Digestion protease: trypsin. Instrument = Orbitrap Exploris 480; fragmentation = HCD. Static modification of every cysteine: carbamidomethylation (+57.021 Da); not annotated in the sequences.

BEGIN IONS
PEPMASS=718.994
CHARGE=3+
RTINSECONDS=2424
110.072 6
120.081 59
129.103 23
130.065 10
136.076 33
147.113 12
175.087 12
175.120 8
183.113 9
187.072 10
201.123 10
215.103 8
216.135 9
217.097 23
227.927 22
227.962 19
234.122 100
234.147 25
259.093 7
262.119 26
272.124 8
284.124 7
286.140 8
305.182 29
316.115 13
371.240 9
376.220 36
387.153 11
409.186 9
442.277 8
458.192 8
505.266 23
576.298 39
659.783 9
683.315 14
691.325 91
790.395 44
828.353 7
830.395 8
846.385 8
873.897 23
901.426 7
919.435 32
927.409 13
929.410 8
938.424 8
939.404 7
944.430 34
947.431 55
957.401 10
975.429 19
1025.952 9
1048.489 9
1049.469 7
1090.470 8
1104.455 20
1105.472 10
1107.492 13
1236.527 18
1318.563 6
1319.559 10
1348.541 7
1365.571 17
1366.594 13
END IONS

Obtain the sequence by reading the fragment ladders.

In neutral form, the 3+ precursor at m/z 718.994 has a mass of 2153.960 Da.

We read the y series from the C-terminus, starting from water plus a proton (19.018):
y1 147.113: +128.095 = K
y2 234.147: +87.034 = S
y3 305.182: +71.035 = A
y4 376.220: +71.038 = A
y5 505.266: +129.046 = E
y6 576.298: +71.032 = A
y7 691.325: +115.027 = D
y8 790.395: +99.070 = V
y9 919.435: +129.040 = E
y10 1048.489: +129.054 = E
Taking the last y ion from MH+ leaves 1106.48 = a gap, left open

b ladder from the N-terminus, baseline proton = 1.007:
b2 262.119: +261.112 = possibly F + N
b3 409.186: +147.067 = F
b? 944.430: +535.244 = a gap, left open
b? 1107.492: +163.062 = Y
b? 1236.527: +129.035 = E
b? 1365.571: +129.044 = E

These singly charged ions give only part of the sequence: [gap 261.112]F[gap 535.244]YEEVDAEAASK.

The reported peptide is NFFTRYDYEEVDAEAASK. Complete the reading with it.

261.112 = NF (calculated 261.111)
535.244 = TRYD (calculated 535.239)
The whole peptide comes to 2153.954 Da, against 2153.960 measured.

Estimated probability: 99%
Annotation:
a_2 234.122
y_7 691.325
imm F 120.081
y_16²⁺ 947.431
y_8 790.395
y_6 576.298
y_4 376.220
b_7 944.430
imm Y 136.076
y_9 919.435
y_3 305.182
b_2 262.119
y_2 234.147
y_5 505.266
y_1-H2O 129.103
y_15²⁺ 873.897
b_9 1236.527
b_10 1365.571
internal-DAE 316.115
b_7-NH3 927.409
b_8 1107.492
y_1 147.113
internal-DAEA 387.153
internal-DA 187.072
b_3 409.186
y_2-H2O 216.135
y_10 1048.489
internal-AEA 272.124
y_16-H2O²⁺ 938.424
b_8-NH3 1090.470
internal-VDA 286.140
internal-VD 215.103
b_10-NH3 1348.541
y_9-H2O 901.426
internal-EE 259.093